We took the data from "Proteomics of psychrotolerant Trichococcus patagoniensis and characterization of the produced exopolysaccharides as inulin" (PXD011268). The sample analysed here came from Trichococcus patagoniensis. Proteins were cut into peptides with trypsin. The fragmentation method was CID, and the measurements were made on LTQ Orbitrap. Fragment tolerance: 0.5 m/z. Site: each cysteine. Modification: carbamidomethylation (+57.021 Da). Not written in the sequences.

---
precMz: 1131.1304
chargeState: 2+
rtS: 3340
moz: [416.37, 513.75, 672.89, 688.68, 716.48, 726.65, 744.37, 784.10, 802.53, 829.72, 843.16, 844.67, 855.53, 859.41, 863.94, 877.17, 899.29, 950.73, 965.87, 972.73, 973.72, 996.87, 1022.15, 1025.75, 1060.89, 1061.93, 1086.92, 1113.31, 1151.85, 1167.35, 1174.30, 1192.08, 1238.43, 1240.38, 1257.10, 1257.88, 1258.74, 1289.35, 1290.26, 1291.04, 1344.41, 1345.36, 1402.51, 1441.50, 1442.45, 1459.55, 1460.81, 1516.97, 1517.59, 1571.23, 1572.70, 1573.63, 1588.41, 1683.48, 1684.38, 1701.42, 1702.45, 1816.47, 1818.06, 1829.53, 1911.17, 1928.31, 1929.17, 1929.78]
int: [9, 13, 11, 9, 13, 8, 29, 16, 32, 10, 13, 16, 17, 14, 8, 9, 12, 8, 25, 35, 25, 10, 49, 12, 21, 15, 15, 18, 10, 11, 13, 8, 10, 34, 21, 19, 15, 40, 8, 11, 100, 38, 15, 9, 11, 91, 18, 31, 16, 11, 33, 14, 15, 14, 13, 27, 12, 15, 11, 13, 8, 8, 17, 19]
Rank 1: FAILDEIDSGLDIDALKVVSK
Assignment confidence: probable, 90%
PTMs: none; Mass error: +11.5 ppm; Bonds covered: 10 of 20; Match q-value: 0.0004; Organism: Trichococcus patagoniensis
Annotation:
- 672.89: y13^2
- 744.37: y7
- 784.10: b7-H2O
- 802.53: b7
- 859.41: y8
- 899.29: b8-H2O
- 972.73: y9
- 973.72: y9 13C
- 1022.15: y19^2
- 1174.30: b11
- 1289.35: b12
- 1290.26: b12 13C
- 1344.41: y13
- 1345.36: y13 13C
- 1402.51: b13
- 1459.55: y14
- 1517.59: b14
- 1572.70: y15
- 1573.63: y15 13C
- 1588.41: b15
- 1929.78: y18